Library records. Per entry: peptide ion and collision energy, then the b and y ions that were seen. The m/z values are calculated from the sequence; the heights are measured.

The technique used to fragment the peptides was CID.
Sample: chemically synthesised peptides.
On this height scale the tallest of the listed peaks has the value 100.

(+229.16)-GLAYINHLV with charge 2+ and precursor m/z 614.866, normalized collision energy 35
368.229[3] [y3] 471.313[2] [b3] 482.272[2] [y4] 499.785[73] [b7^2] 556.327[100] [b8^2] 634.376[6] [b4]
747.460[9] [b5] 861.503[33] [b6] 998.562[4] [b7]

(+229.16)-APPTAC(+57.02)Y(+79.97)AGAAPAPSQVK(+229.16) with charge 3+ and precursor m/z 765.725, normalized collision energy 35
301.207[2] [b1] 302.205[1] [y3^2] 345.721[2] [y4^2] 376.276[27] [y1] 394.247[34] [y5^2] 429.766[1] [y6^2]
475.344[12] [y2] 478.292[67] [y7^2] 495.313[1] [b3] 513.811[19] [y8^2] 549.329[4] [y9^2] 577.840[4] [y10^2]
596.361[2] [b4] 603.403[6] [y3] 613.359[4] [y11^2] 667.398[5] [b5] 690.435[12] [y4] 787.488[26] [y5]
827.428[4] [b6] 850.407[2] [y14^2] 858.525[5] [y6] 955.577[100] [y7] 997.984[2] [y17^2] 1026.615[7] [y8]
1070.458[8] [b7] 1097.652[1] [y9] 1141.495[2] [b8] 1154.673[1] [y10] 1269.554[8] [b10] 1340.591[34] [b11]
1508.681[6] [b13]

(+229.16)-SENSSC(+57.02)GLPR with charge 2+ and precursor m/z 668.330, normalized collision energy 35
272.172[22] [y2] 317.202[20] [b1] 345.174[3] [y6^2] 385.256[7] [y3] 442.277[16] [y4] 445.711[2] [y8^2]
446.245[42] [b2] 510.232[2] [y9^2] 560.288[23] [b3] 602.308[18] [y5] 647.320[64] [b4] 689.340[17] [y6]
734.352[16] [b5] 776.372[16] [y7] 890.415[63] [y8] 894.382[15] [b6] 951.404[60] [b7] 1019.457[23] [y9]
1064.488[100] [b8] 1161.541[15] [b9]

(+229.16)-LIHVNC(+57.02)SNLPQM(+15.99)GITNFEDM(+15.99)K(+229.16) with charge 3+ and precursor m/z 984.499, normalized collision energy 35
343.254[2] [b1] 376.276[8] [y1] 403.758[3] [b5^2] 456.338[6] [b2] 457.728[2] [y5^2] 483.773[2] [b6^2]
523.311[8] [y2] 527.289[2] [b7^2] 565.273[2] [y7^2] 584.311[16] [b8^2] 593.397[8] [b3] 638.338[7] [y3]
640.853[26] [b9^2] 689.379[3] [b10^2] 692.466[9] [b4] 723.844[5] [y10^2] 753.408[7] [b11^2] 767.381[13] [y4]
787.873[3] [y11^2] 806.509[8] [b5] 826.926[8] [b12^2] 836.400[100] [y12^2] 855.437[16] [b13^2] 892.942[16] [y13^2]
911.979[38] [b14^2] 914.449[12] [y5] 949.963[4] [y14^2] 962.503[41] [b15^2] 966.539[13] [b6] 1019.524[10] [b16^2]
1028.492[16] [y6] 1053.571[4] [b7] 1073.495[2] [y16^2] 1093.058[14] [b17^2] 1129.540[35] [y7] 1130.516[18] [y17^2]
1157.580[8] [b18^2] 1167.614[11] [b8] 1180.050[3] [y18^2] 1215.093[11] [b19^2] 1242.624[3] [y8] 1248.580[3] [y19^2]
1280.698[71] [b9] 1288.611[4] [b20^2] 1299.645[14] [y9] 1305.122[2] [y20^2] 1377.751[1] [b10] 1446.681[3] [y10]
1505.810[2] [b11] 1574.739[1] [y11] 1671.792[13] [y12]

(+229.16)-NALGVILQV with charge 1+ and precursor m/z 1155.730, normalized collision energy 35
344.213[5] [b1] 415.250[11] [b2] 528.334[21] [b3] 585.356[34] [b4] 684.424[79] [b5] 797.508[100] [b6]
812.524[1] [y8] 910.592[92] [b7] 1038.651[92] [b8]

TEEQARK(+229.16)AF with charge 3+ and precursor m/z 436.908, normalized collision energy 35
166.086[2] [y1] 231.098[17] [b2] 237.123[1] [y2] 358.172[2] [b6^2] 360.140[2] [b3] 375.745[6] [y4^2]
411.263[7] [y5^2] 475.293[10] [y6^2] 536.801[2] [b7^2] 539.814[100] [y7^2] 572.320[11] [b8^2] 594.381[1] [y3]
604.335[10] [y8^2]

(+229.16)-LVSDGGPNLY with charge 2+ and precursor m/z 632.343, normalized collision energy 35
442.323[75] [b2] 506.261[50] [y4] 644.382[25] [b4] 758.425[100] [b6] 969.520[100] [b8]

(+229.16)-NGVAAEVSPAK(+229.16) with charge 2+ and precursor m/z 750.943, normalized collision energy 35
344.213[20] [b1] 376.276[41] [y1] 401.235[37] [b2] 447.313[6] [y2] 500.303[62] [b3] 501.295[11] [y8^2]
544.366[100] [y3] 571.340[55] [b4] 631.398[98] [y4] 642.377[44] [b5] 730.466[57] [y5] 771.420[86] [b6]
859.509[34] [y6] 870.488[63] [b7] 930.546[48] [y7] 957.520[56] [b8] 1001.583[71] [y8] 1054.573[1] [b9]
1100.651[7] [y9] 1125.610[11] [b10] 1157.673[17] [y10]

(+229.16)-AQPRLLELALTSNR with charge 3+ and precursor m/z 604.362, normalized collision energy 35
175.119[6] [y1] 289.162[3] [y2] 301.207[13] [b1] 341.714[49] [b4^2] 376.194[25] [y3] 398.256[10] [b5^2]
429.266[47] [b2] 454.798[15] [b6^2] 477.242[32] [y4] 508.790[3] [y9^2] 519.319[76] [b7^2] 526.319[3] [b3]
565.332[4] [y10^2] 575.861[46] [b8^2] 590.326[100] [y5] 611.379[67] [b9^2] 643.383[4] [y11^2] 661.363[57] [y6]
667.922[52] [b10^2] 682.420[3] [b4] 691.909[20] [y12^2] 718.445[52] [b11^2] 755.939[16] [y13^2] 761.961[24] [b12^2]
774.447[73] [y7] 795.504[3] [b5] 818.983[49] [b13^2] 903.489[27] [y8] 1016.573[14] [y9] 1037.630[3] [b7]
1129.658[14] [y10] 1150.715[3] [b8] 1221.752[6] [b9] 1334.836[3] [b10]

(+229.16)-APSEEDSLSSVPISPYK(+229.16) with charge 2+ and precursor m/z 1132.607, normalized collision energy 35
376.276[6] [y1] 539.339[2] [y2] 614.335[4] [b4] 636.392[30] [y3] 723.424[28] [y4] 743.377[4] [b5]
836.508[2] [y5] 858.404[30] [b6] 933.561[100] [y6] 945.436[6] [b7] 1032.629[7] [y7] 1058.520[9] [b8]
1119.661[2] [y8] 1145.552[6] [b9] 1206.693[10] [y9] 1232.584[12] [b10] 1319.777[2] [y10] 1331.653[32] [b11]
1406.809[17] [y11] 1428.706[1] [b12] 1521.836[2] [y12] 1541.790[10] [b13] 1628.822[6] [b14] 1650.879[2] [y13]
1888.938[1] [b16] 1964.006[5] [y16]

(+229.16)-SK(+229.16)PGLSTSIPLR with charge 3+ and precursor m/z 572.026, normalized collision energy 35
175.119[18] [y1] 288.203[1] [y2] 317.202[10] [b1] 337.734[51] [b2^2] 343.713[2] [y6^2] 385.256[19] [y3]
386.260[7] [b3^2] 414.771[20] [b4^2] 471.313[35] [b5^2] 472.282[20] [y9^2] 498.340[8] [y4] 514.829[24] [b6^2]
520.809[5] [y10^2] 565.353[6] [b7^2] 585.372[13] [y5] 608.869[100] [b8^2] 665.411[84] [b9^2] 674.460[11] [b2]
686.420[16] [y6] 699.438[31] [y11^2] 713.937[15] [b10^2] 770.479[43] [b11^2] 771.513[54] [b3] 773.452[30] [y7]
828.534[1] [b4] 886.536[4] [y8] 941.618[2] [b5] 943.557[4] [y9] 1040.610[38] [y10] 1216.730[2] [b8]
1329.814[3] [b9]

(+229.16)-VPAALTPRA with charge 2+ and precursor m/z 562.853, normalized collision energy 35
329.239[43] [b1] 343.209[2] [y3] 398.737[1] [y8^2] 444.257[1] [y4] 497.328[2] [b3] 518.329[13] [b8^2]
568.366[2] [b4] 628.378[2] [y6] 681.450[5] [b5] 699.415[1] [y7] 782.497[11] [b6] 796.468[100] [y8]

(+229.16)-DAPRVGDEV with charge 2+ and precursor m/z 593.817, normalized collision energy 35
335.198[3] [b4^2] 345.197[18] [b1] 416.234[5] [b2] 421.722[2] [y8^2] 470.756[100] [b7^2] 535.277[10] [b8^2]
771.400[4] [y7] 842.437[17] [y8]

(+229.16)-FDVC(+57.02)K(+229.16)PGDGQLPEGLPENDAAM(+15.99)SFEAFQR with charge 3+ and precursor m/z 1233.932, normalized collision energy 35
377.239[1] [b1] 450.246[2] [y3] 492.266[11] [b2] 521.283[4] [y4] 554.815[6] [b5^2] 591.334[2] [b3]
603.341[1] [b6^2] 631.852[3] [b7^2] 644.785[1] [y11^2] 650.326[2] [y5] 689.365[100] [b8^2] 717.876[2] [b9^2]
751.365[2] [b4] 781.906[12] [b10^2] 797.394[2] [y6] 814.854[9] [y14^2] 838.448[33] [b11^2] 884.426[3] [y7]
886.974[2] [b12^2] 951.495[20] [b13^2] 964.428[1] [y17^2] 980.006[17] [b14^2] 1012.955[12] [y18^2] 1031.462[4] [y8]
1036.548[50] [b15^2] 1069.497[2] [y19^2] 1085.074[2] [b16^2] 1102.499[7] [y9] 1108.623[6] [b5] 1133.526[2] [y20^2]
1149.596[10] [b17^2] 1173.536[15] [y10] 1206.617[19] [b18^2] 1262.697[1] [b7] 1264.131[20] [b19^2] 1288.563[4] [y11]
1296.587[5] [y24^2] 1299.649[3] [b20^2] 1335.168[4] [b21^2] 1377.724[13] [b8] 1402.606[5] [y12] 1408.685[3] [b22^2]
1434.745[2] [b9] 1452.201[2] [b23^2] 1475.216[1] [y25^2] 1525.736[1] [b24^2] 1562.804[6] [b10] 1590.257[6] [b25^2]
1604.766[11] [y27^2] 1628.701[28] [y14] 1675.888[13] [b11] 1699.310[2] [b27^2] 1741.785[3] [y15] 1763.339[5] [b28^2]
1772.941[7] [b12] 1798.807[6] [y16] 1901.983[1] [b13] 1959.005[1] [b14]